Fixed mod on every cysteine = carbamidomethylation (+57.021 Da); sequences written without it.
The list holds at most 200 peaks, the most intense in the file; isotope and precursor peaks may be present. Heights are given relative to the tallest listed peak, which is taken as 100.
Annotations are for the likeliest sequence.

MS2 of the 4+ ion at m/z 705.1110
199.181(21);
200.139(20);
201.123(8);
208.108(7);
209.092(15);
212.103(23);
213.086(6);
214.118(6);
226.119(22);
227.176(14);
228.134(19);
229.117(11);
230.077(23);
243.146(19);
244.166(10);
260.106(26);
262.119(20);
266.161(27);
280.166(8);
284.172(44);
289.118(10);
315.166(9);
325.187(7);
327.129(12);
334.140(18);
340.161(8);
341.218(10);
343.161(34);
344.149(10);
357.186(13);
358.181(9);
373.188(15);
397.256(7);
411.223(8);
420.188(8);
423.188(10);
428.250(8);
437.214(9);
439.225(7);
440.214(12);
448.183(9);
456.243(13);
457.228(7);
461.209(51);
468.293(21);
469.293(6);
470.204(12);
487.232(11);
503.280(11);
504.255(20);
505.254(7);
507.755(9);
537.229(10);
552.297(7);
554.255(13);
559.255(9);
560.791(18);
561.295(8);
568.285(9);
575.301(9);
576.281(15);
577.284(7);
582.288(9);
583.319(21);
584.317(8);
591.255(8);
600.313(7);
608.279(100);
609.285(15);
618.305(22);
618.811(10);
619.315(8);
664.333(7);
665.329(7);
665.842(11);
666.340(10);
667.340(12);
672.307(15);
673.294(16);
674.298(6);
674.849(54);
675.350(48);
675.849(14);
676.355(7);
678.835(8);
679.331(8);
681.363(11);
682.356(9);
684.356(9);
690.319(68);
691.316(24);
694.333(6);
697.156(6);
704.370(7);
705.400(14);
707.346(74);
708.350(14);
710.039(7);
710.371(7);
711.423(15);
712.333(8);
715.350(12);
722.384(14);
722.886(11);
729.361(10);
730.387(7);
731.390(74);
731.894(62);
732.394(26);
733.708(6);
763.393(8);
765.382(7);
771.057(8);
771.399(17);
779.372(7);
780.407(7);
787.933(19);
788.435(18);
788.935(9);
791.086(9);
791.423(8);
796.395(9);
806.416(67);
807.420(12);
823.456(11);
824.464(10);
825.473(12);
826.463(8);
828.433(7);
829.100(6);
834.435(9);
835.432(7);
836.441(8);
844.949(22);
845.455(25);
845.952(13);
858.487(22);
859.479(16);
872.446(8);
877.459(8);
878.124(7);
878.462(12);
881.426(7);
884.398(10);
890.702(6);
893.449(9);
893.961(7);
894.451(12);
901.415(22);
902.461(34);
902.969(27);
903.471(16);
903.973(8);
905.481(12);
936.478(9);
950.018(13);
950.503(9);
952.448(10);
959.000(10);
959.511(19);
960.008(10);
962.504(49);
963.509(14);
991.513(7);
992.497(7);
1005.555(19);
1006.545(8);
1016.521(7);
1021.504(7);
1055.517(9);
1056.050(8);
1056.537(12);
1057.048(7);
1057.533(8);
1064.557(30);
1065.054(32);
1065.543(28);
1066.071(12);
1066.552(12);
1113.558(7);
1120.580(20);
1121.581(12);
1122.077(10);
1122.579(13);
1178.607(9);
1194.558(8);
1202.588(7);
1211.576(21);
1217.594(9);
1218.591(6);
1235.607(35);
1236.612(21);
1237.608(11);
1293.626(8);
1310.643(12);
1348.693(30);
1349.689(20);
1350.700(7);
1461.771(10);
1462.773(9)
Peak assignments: 284.17 [y2 +HK] | 397.26 [y3 +I] | 468.29 [y4 +A] | 583.32 [y5 +D] | 711.42 [y6 +K] | 858.49 [y7 +F] | 1005.56 [y8 +F] | 503.28 [y8++] | 1120.58 [y9 +D] | 560.79 [y9++] | 1235.61 [y10 +D] | 618.31 [y10++] | 1348.69 [y11 +L] | 674.85 [y11++] | 1461.77 [y12 +L] | 731.39 [y12++] | 787.93 [y13++ +L] | 844.95 [y14++ +N] | 902.46 [y15++ +D] | 959.00 [y16++ +L] | 1064.56 [y18++ +PN] | 710.04 [y18+++] | 676.36 [y23++++] | 334.14 [b3 +DAF] | 448.18 [b4 +N] | 576.28 [b5 +K] | 690.32 [b6 +N] | 901.42 [b8 +PN] | 507.76 [b9++ +L] | 678.84 [b12++ +DNL] | 266.16 [y2-H2O] | 1217.59 [y10-H2O] | 665.84 [y11-H2O++] | 722.38 [y12-H2O++] | 836.44 [y14-NH3++] | 950.50 [y16-NH3++] | 1056.05 [y18-NH3++] | 559.26 [b5-NH3] | 672.31 [b6-H2O] | 673.29 [b6-NH3] | 884.40 [b8-NH3] | 1202.59 [b21-NH3++] | 420.19 [a4] | 315.17 [internal-KDA] | 325.19 [internal-PNL] | 341.22 [internal-NLL] | 343.16 [internal-NLD] | 357.19 [internal-NKN] | 428.25 [internal-KDAI] | 437.21 [internal-DAIH] | 440.21 [internal-PNLD] | 456.24 [internal-LDNL] | 457.23 [internal-LLDD] | 504.26 [internal-FNKN] | 554.26 [internal-PNLDN] | 667.34 [internal-PNLDNL] | 469.29 [y4 iso1] | 505.25 [internal-FNKN iso1] | 561.30 [y9++ iso1] | 577.28 [b5 iso1] | 584.32 [y5 iso1] | 618.81 [y10++ iso1] | 619.32 [y10++ iso2] | 666.34 [y11-H2O++ iso1] | 674.30 [b6-NH3 iso1] | 675.35 [y11++ iso1] | 675.85 [y11++ iso2] | 679.33 [b12++ iso1] | 691.32 [b6 iso1] | 710.37 [y18+++ iso1] | 722.89 [y12-H2O++ iso1] | 731.89 [y12++ iso1] | 732.39 [y12++ iso2] | 788.44 [y13++ iso1] | 788.94 [y13++ iso2] | 845.46 [y14++ iso1] | 845.95 [y14++ iso2] | 902.97 [y15++ iso1] | 903.47 [y15++ iso2] | 903.97 [y15++ iso3] | 1065.05 [y18++ iso1] | 1121.58 [y9 iso1] | 1122.58 [y9 iso2] | 1218.59 [y10-H2O iso1] | 1236.61 [y10 iso1] | 1237.61 [y10 iso2] | 1349.69 [y11 iso1] | 1350.70 [y11 iso2] | 1462.77 [y12 iso1]
Possible sequences:
  DAFNKNPNLDNLLLDDFFKDAIHK, very strong
Mods: none
Formula: C128H193N33O39
Calculated mass: 2816.4133 Da
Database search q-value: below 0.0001

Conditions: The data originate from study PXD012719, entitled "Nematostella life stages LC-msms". Taxonomy: Nematostella vectensis. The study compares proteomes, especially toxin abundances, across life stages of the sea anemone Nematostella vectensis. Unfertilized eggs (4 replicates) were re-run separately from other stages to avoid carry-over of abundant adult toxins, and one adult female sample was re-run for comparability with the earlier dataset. Enzyme used for proteolysis: trypsin. Spectra were acquired by HCD fragmentation; the instrument was Q Exactive.